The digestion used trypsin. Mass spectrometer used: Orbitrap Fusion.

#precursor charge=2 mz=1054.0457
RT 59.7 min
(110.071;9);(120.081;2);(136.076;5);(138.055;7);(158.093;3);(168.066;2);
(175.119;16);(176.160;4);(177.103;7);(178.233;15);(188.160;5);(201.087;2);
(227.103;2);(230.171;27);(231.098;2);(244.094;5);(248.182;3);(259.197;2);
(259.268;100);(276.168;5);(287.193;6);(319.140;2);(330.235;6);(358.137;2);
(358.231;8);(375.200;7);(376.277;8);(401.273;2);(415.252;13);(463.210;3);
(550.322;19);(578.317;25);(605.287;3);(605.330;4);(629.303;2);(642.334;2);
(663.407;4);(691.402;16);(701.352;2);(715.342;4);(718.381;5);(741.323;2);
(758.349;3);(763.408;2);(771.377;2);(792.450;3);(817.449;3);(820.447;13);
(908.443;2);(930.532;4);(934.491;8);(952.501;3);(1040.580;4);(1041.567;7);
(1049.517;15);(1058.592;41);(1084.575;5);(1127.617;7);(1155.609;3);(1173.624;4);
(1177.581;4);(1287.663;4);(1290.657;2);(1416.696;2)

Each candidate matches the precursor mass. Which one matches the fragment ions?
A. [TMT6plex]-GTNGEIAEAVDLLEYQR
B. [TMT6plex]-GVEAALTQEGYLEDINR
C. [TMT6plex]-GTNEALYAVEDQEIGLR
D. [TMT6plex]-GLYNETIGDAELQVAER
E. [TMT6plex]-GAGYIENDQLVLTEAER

Which one? E, [TMT6plex]-GAGYIENDQLVLTEAER. Count the b and y ions that match: 2 for A, 2 for B, 2 for C, 3 for D and 20 for E.

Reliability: 99%
Fragment matches:
ion	m/z
Imm-Y	136.076
y1-NH3	158.093
y1	175.119
internal-EA	201.087
tag ion	230.171
internal-TE	231.098
internal-EN	244.094
a1	259.197
b1	287.193
a2	330.235
internal-NDQ	358.137
b2	358.231
y3	375.200
b3	415.252
a4	550.322
b4	578.317
y5	605.287
a5	663.407
b5	691.402
y6-NH3	701.352
y6	718.381
a6	792.450
y7	817.449
b6	820.447
y8	930.532
b7	934.491
y9-H2O	1040.580
y9-NH3	1041.567
b8	1049.517
y9	1058.592
y10-H2O	1155.609
y10	1173.624
b9	1177.581
y11	1287.663
b10	1290.657
y12	1416.696